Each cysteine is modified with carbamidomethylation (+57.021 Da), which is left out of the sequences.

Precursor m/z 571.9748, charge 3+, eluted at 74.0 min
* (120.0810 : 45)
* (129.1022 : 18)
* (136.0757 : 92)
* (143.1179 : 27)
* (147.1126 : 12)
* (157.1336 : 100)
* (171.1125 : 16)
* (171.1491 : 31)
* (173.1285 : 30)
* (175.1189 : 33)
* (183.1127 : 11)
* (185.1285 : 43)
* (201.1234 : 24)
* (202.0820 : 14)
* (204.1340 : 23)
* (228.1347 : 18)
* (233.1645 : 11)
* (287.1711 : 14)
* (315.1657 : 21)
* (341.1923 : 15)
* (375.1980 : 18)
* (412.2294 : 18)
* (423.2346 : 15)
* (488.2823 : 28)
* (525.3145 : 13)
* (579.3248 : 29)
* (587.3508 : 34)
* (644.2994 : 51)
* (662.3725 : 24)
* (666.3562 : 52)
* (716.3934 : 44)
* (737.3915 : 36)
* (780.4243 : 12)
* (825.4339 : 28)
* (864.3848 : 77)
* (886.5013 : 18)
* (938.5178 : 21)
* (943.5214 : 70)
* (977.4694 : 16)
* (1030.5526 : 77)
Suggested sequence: ALLNNSYLYHLAHGK
Reliability: 99%
Formula: C79H120N22O21
Monoisotopic mass: 1712.8998 Da
Share of listed intensity explained: 32%
From protein: Dihydrolipoyl dehydrogenase (dldh, A0A8P4GCD7)
Residues: 89-103
Order not fixed by the main ion series: A1-L2, L3-Y7
Identified fragments: 129.10 = y1-H2O+; 136.08 = imm(Y); 147.11 = y1+; 157.13 = a2+; 185.13 = b2+; 204.13 = y2+; 341.19 = y3+; 412.23 = y4+; 525.31 = y5+; 662.37 = y6+; 825.43 = y7+; 938.52 = y8+

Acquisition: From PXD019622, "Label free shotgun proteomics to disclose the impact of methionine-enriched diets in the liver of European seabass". Species sampled: Dicentrarchus labrax. Experimental condition: material: liver; time: 85 days of feeding. Enzyme used for proteolysis: trypsin. The measurements were made on Q Exactive.